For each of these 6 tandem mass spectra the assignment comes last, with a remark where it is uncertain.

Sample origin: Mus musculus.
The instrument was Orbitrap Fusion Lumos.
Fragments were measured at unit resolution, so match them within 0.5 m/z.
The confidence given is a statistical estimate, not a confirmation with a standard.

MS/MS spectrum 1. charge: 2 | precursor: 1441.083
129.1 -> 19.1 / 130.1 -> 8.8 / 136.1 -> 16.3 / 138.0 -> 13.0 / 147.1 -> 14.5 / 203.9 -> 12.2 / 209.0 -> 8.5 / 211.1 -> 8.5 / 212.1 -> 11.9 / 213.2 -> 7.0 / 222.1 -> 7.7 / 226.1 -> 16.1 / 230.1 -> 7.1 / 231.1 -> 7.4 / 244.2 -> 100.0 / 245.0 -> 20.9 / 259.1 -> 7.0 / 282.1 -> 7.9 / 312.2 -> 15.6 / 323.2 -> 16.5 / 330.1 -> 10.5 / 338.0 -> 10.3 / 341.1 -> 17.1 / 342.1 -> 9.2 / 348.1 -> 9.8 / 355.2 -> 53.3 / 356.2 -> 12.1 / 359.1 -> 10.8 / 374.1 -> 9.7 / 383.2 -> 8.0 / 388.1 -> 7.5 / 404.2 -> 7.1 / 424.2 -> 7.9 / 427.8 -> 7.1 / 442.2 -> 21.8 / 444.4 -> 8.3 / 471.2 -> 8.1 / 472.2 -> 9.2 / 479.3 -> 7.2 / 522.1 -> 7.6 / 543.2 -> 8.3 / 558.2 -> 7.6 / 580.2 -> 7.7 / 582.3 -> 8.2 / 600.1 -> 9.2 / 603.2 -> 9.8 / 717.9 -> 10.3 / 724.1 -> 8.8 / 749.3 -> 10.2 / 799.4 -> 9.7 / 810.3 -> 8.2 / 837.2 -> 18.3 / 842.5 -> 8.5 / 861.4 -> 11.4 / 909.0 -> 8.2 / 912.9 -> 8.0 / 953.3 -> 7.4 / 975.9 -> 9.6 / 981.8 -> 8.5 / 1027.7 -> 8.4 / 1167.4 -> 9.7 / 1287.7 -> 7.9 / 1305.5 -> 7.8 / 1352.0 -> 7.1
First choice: unknown

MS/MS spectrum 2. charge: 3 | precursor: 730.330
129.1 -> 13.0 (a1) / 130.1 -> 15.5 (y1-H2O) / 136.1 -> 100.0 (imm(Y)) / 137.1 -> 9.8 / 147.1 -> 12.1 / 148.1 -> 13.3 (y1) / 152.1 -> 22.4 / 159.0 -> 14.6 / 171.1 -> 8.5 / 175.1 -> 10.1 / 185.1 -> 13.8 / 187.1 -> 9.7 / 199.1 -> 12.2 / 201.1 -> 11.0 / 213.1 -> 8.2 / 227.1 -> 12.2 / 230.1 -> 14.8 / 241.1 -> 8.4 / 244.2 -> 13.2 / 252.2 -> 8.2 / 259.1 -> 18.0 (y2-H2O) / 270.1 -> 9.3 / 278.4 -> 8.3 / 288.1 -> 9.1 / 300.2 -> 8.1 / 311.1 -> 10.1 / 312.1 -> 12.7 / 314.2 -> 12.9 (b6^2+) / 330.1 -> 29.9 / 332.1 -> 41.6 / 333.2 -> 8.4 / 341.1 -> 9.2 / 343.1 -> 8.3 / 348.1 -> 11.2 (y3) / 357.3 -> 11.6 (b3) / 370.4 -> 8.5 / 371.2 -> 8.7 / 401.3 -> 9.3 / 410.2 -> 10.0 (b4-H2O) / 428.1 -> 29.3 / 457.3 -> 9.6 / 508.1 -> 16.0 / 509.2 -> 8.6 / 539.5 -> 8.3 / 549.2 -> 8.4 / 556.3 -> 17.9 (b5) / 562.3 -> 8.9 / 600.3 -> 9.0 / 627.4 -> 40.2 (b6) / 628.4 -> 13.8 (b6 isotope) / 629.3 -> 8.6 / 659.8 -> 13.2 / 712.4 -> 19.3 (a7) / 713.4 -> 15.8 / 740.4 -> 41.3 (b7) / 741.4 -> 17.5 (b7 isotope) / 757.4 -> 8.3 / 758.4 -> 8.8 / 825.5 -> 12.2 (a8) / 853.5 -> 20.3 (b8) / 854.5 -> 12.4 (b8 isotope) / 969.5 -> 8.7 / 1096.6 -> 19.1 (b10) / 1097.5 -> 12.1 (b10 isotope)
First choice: RAEAQALLQDYVS(ph)TQSAEE
Estimated confidence: about even
Alternative assignments: RAEAQALLQDYVSTQS(ph)AEE, less likely; RAEAQALLQDYVST(ph)QSAEE, less likely; RAEAQALLQDY(ph)VSTQSAEE, less likely
Same sequence; the site is what is uncertain.

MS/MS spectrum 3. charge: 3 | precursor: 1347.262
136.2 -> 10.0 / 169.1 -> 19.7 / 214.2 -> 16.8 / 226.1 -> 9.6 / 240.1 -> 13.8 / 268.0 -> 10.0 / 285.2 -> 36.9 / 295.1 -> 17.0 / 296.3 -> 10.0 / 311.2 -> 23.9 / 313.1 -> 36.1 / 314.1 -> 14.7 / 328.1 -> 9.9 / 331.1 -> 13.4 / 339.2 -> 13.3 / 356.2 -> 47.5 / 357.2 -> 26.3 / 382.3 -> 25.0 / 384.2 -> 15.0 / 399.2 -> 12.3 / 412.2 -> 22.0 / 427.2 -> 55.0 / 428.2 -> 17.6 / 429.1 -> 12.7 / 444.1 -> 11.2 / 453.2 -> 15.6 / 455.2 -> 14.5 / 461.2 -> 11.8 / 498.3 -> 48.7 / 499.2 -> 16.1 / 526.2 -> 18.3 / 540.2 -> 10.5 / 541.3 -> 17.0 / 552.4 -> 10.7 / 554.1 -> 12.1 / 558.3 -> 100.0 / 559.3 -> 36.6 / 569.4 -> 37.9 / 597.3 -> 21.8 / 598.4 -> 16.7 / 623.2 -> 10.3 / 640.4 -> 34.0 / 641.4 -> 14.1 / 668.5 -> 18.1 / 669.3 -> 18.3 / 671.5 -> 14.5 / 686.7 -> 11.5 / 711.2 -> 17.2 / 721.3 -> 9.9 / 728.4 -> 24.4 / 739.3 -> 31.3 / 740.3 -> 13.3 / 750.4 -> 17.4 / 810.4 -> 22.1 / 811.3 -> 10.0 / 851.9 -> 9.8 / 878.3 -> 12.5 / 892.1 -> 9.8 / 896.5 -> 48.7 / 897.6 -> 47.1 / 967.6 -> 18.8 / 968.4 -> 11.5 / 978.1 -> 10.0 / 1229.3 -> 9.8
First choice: no reliable match

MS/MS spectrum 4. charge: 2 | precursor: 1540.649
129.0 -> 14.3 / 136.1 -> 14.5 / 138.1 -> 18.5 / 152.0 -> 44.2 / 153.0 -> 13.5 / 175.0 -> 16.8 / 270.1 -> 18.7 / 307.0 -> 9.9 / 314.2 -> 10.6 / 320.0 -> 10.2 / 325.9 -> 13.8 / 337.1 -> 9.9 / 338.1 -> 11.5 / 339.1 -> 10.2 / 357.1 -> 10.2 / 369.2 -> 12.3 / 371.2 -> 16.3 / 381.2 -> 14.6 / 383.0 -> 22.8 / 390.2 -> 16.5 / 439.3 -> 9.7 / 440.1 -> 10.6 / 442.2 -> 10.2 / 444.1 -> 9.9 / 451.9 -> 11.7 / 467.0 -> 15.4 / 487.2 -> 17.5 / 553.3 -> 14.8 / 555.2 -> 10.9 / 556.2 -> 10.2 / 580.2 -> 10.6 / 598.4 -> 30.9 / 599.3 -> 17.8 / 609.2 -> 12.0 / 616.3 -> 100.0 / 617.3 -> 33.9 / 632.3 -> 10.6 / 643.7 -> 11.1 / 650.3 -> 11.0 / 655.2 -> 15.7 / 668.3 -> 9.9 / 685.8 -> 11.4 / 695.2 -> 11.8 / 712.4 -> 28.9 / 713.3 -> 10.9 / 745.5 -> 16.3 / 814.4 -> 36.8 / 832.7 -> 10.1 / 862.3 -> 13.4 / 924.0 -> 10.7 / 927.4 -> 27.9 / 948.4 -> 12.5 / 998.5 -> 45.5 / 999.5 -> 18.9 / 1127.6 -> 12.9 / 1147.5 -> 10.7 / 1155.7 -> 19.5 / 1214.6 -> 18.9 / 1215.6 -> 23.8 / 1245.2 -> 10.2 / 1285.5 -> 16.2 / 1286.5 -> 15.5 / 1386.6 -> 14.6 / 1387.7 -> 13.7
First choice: no confident match

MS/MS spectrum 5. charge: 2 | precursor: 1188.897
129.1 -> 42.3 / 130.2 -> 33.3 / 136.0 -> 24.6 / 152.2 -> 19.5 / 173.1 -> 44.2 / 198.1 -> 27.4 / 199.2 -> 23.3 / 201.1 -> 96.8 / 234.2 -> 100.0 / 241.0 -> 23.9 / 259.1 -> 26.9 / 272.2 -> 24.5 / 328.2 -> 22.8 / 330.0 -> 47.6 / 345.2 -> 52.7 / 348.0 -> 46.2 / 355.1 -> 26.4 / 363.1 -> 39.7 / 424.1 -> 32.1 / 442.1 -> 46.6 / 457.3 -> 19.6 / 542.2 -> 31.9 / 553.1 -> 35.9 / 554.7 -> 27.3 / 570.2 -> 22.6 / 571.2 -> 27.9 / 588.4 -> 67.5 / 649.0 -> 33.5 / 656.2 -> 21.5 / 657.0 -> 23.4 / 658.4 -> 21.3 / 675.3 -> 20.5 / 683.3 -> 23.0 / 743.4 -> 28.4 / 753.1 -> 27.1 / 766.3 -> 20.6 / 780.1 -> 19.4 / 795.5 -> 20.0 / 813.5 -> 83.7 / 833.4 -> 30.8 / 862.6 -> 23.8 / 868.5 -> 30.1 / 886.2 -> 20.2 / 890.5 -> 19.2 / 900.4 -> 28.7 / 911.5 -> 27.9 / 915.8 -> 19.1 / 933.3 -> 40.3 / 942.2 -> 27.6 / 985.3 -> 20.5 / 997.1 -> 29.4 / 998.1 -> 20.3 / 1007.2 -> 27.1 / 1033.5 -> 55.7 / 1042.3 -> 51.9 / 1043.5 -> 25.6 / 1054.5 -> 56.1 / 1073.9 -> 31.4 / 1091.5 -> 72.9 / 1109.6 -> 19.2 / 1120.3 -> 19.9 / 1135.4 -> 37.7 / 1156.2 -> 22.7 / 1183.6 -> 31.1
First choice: no reliable match

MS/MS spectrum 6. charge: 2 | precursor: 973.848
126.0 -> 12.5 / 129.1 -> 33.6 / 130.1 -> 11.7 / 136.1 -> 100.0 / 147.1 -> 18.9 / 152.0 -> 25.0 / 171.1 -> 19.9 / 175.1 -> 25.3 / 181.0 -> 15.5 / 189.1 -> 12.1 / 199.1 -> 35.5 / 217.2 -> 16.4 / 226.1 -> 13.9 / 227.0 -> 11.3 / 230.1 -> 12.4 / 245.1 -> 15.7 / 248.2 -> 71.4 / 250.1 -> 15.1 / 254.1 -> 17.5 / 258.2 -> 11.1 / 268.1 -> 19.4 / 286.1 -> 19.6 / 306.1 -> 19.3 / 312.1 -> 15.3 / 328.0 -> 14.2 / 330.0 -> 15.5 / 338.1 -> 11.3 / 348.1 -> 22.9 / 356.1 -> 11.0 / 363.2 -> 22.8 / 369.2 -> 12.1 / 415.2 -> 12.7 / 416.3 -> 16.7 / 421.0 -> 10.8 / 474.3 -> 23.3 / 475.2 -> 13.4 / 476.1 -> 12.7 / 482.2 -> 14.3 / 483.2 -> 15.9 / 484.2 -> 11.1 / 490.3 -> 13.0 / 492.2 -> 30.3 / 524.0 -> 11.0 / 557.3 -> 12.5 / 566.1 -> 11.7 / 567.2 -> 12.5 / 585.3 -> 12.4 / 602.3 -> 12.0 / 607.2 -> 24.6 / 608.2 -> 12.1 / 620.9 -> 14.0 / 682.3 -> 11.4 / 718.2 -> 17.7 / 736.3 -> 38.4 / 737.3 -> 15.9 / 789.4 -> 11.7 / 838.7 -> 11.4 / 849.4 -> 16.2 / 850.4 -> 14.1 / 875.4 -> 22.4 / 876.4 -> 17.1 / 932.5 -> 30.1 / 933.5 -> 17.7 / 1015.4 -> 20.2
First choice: no reliable match